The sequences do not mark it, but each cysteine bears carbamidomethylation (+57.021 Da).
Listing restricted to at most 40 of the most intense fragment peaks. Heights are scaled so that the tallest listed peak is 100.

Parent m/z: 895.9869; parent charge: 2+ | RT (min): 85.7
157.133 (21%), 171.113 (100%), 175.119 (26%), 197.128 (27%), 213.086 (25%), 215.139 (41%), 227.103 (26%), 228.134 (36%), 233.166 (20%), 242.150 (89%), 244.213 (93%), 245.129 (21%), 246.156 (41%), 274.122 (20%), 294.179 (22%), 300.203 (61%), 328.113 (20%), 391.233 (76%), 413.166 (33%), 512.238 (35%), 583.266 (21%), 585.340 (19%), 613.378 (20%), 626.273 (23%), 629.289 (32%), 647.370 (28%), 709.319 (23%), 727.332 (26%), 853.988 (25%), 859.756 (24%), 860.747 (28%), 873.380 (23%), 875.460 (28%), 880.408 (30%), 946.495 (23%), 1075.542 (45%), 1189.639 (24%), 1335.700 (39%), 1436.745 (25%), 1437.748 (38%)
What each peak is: 171.11 (b(2)) | 242.15 (b(3)) | 294.18 (y(2)) | 391.23 (y(3)) | 585.34 (b(6)-18) | 875.46 (y(7)) | 946.50 (y(8)) | 1075.54 (y(9)) | 1335.70 (y(11)) | 1436.75 (y(12)) | 1437.75 (y(12) M+1)
Interpretation: GLALTFLEANQELPFK [secure]
Mods: none | Theoretical neutral mass: 1789.9614 Da | Explained intensity: 37% | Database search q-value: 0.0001 | Protein's organism: Entamoeba histolytica | Neutral mass: 1789.959 Da

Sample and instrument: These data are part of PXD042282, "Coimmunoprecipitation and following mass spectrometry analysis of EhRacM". The analysed material came from Entamoeba histolytica HM-1:IMSS. The sample: strain: HM-1:IMSS; material: trophozoites; genotype: HA-EhRacM overexpression; treatment: DSP crosslinking; medium: BIS medium; extract: anti-HA co-immunoprecipitation eluate. Digestion of the proteins employed trypsin. The measurements were made on Orbitrap Fusion Lumos.